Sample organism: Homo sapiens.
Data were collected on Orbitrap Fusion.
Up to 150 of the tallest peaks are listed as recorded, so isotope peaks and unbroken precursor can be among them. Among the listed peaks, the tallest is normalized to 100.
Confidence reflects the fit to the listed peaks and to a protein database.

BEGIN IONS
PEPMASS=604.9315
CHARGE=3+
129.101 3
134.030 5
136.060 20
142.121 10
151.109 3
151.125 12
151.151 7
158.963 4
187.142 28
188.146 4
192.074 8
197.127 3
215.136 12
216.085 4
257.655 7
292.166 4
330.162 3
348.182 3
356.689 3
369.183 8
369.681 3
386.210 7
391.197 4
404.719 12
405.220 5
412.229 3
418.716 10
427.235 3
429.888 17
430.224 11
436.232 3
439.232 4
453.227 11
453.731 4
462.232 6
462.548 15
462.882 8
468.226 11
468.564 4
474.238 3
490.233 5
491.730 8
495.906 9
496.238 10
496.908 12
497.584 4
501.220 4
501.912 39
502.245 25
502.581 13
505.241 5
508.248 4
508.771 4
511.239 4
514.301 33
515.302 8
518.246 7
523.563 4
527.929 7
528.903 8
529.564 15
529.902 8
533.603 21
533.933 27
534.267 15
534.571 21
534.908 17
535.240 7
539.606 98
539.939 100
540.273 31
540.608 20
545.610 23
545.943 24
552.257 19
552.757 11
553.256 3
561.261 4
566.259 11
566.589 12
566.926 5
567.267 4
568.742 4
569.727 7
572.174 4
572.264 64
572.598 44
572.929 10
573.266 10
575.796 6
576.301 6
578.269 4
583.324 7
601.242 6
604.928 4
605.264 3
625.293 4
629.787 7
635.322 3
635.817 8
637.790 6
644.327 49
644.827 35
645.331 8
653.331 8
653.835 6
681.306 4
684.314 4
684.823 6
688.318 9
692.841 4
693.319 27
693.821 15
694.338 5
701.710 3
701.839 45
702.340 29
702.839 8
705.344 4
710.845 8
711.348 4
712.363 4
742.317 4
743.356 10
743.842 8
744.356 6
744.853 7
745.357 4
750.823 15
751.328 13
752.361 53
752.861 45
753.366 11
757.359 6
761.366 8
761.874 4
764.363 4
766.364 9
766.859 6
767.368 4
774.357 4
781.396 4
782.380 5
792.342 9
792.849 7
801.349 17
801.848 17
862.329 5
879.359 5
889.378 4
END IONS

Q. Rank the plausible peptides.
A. ITDHRNVS[Phospho]ES[Phospho]PNRK
Estimated probability: 99%

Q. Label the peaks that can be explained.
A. 129.101 [y1-H2O] | 187.142 [a2] | 188.146 [a2 13C] | 197.127 [b2-H2O] | 215.136 [b2] | 257.655 [y4²⁺] | 292.166 [y5-H3PO4²⁺] | 330.162 [b3] | 356.689 [y6-H3PO4²⁺] | 369.183 [b6²⁺] | 369.681 [b6²⁺ 13C] | 418.716 [b7²⁺] | 453.227 [b8-H3PO4²⁺] | 453.731 [b8-H3PO4²⁺ 13C] | 514.301 [y4] | 515.302 [y4 13C] | 572.264 [parent-H3PO4³⁺] | 572.598 [parent-H3PO4³⁺ 13C] | 572.929 [parent-H3PO4³⁺ 13C2] | 573.266 [parent-H3PO4³⁺ 13C3] | 583.324 [y5-H3PO4] | 601.242 [b10-H3PO4²⁺] | 604.928 [parent³⁺] | 605.264 [parent³⁺ 13C] | 681.306 [y5] | 693.319 [y11-H3PO4²⁺] | 693.821 [y11-H3PO4²⁺ 13C] | 712.363 [y6-H3PO4] | 750.823 [y12-H3PO4²⁺] | 751.328 [y12-H3PO4²⁺ 13C] | 792.342 [y6-H2O] | 801.349 [y13-H3PO4²⁺] | 801.848 [y13-H3PO4²⁺ 13C] | 879.359 [y7-H3PO4]

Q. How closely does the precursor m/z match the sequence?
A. Error in ppm: +0.5 (calculated m/z 604.9312).

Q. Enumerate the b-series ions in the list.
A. b2, b3, b6 and b7.

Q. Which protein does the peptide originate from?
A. Peptidyl-prolyl cis-trans isomerase G (PPIG, Q13427), residues 406 to 419.